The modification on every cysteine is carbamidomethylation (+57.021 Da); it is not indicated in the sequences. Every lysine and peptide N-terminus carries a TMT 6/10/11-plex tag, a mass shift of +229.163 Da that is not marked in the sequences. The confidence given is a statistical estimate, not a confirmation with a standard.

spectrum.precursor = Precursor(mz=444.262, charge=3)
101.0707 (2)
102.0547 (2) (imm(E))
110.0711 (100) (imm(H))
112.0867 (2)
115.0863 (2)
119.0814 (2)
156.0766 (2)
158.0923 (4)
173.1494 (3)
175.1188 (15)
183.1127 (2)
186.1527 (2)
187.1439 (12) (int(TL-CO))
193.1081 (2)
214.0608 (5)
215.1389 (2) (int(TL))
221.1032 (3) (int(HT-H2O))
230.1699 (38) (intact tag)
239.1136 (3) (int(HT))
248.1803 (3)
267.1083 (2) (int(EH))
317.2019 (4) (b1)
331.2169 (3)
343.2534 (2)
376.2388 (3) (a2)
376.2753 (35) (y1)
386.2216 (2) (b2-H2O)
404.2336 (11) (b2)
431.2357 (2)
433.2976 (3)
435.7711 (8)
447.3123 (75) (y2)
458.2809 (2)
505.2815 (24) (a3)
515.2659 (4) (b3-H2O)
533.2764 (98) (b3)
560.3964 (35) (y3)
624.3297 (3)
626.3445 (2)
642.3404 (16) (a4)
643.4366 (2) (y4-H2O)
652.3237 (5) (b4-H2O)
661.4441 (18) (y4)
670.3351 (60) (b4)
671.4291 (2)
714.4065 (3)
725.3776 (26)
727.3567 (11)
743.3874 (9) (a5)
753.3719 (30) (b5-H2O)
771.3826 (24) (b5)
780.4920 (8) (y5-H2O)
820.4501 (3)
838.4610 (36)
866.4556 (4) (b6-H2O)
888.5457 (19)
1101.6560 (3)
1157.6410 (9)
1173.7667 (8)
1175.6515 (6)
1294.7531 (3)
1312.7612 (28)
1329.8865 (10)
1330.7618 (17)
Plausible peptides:
1. SSEHTLAK (99%)
Formula: C52[13C]8H101N13[15N]2O18 | Theoretical neutral mass: 1329.7658 Da | Explained intensity: 71% | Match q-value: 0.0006 | Protein match: DDB1- and CUL4-associated factor 1 (DCAF1, Q9Y4B6) | Protein positions: 717-724 | Species: Homo sapiens | Measured neutral mass: 1329.764 Da

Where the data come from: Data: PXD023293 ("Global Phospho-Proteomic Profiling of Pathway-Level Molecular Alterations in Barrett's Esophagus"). Sample from Homo sapiens. Recorded for this sample: material: esophageal biopsy; multiplexed: Barrett's esophagus, paired adjacent normal and non-Barrett's control biopsies. Digestion: trypsin. Instrument of acquisition: Q Exactive HF-X. Processing: isotope clusters collapsed and converted to charge 1; other peaks left as measured.